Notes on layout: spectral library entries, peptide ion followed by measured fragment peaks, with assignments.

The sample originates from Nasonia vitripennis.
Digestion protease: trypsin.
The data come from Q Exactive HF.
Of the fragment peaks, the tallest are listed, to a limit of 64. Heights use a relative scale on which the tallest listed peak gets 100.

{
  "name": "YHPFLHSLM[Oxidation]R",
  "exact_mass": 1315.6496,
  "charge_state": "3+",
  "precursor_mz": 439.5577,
  "Mz": [301.129, 110.072, 120.081, 129.102, 136.076, 284.102, 476.772, 245.128, 166.061, 508.771, 273.134, 143.118, 217.134, 458.272, 338.182, 175.119, 595.327, 522.270, 659.329, 157.133, 708.418, 127.050, 382.690, 147.113, 171.113, 330.167, 228.113, 772.417, 201.124, 498.271, 531.249, 616.284, 298.169, 187.144, 453.212, 777.350, 536.792, 169.133, 233.165, 130.086, 358.214, 334.183, 855.480, 499.766, 173.055, 781.405, 460.745, 515.784, 101.071, 197.129, 530.306, 185.128, 460.243, 687.307, 627.311, 667.364, 251.149, 467.766, 308.655, 572.301, 200.139, 185.164, 773.407, 403.164],
  "intensity": [100, 80, 58, 52, 48, 47, 46, 44, 42, 39, 39, 34, 34, 30, 29, 27, 26, 26, 23, 21, 21, 20, 19, 16, 16, 15, 14, 14, 14, 13, 12, 12, 12, 11, 11, 11, 10, 10, 10, 10, 10, 10, 9, 9, 8, 8, 8, 8, 8, 8, 8, 7, 7, 7, 7, 7, 7, 7, 7, 7, 7, 7, 7, 7],
  "ion": ["b2", "immonium H", "immonium F", "", "immonium Y", "", "y8-CH4SO²⁺", "", "", "y8²⁺", "", "", "", "y4-CH4SO", "internal-LHS", "y1", "y5-CH4SO", "y4", "y5", "", "y6-CH4SO", "", "", "", "", "y5²⁺", "", "y6", "", "", "", "", "y5-CH4SO²⁺", "", "", "", "", "", "", "", "internal-PFL", "", "y7-CH4SO", "y8-H2O²⁺", "", "", "y7²⁺ 13C", "", "", "", "", "", "y7²⁺", "", "", "", "", "", "", "", "", "", "", ""]
}
Probability: 99%

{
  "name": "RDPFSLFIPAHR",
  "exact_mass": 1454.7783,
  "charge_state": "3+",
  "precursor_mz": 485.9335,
  "Mz": [480.266, 120.081, 863.438, 716.370, 240.637, 175.118, 835.443, 603.284, 585.275, 593.350, 740.420, 383.212, 688.372, 129.102, 159.091, 682.352, 463.241, 948.527, 190.054, 272.135, 503.293, 136.075, 536.326, 780.396, 616.379, 976.531, 233.163, 312.176, 430.250, 375.196, 516.255, 295.150, 110.071, 420.722, 372.737, 130.064, 859.488, 611.320, 537.260, 448.252, 147.112, 977.520, 868.438, 218.149, 744.465, 252.146, 293.141, 369.184, 215.464, 201.122, 297.177, 629.368, 698.360, 462.256, 420.234, 185.163, 306.155, 261.158, 708.424, 226.115, 686.362, 504.289, 215.138],
  "intensity": [100, 56, 44, 42, 27, 18, 16, 16, 13, 12, 12, 9, 9, 8, 7, 6, 6, 6, 6, 6, 5, 5, 5, 5, 5, 5, 4, 4, 4, 4, 3, 3, 3, 3, 3, 3, 3, 3, 2, 2, 2, 2, 2, 1, 1, 1, 1, 1, 1, 1, 1, 1, 1, 1, 1, 1, 1, 1, 1, 1, 1, 1, 1],
  "ion": ["y4", "immonium F", "b7", "b6", "y4²⁺", "y1", "a7", "b5", "b5-H2O", "y5", "y6", "y3", "a6", "", "", "", "y4-NH3", "a8", "", "b2", "", "", "", "", "", "b8", "internal-LF-CO", "y2", "", "", "b4", "y2-NH3", "immonium H", "", "", "", "", "", "", "", "", "", "", "", "", "", "b5-H2O²⁺", "b3", "", "internal-SL", "y5²⁺", "", "b6-H2O", "y8-NH3²⁺", "", "", "internal-PAH", "internal-LF", "", "", "", "", ""]
}
Probability: 99%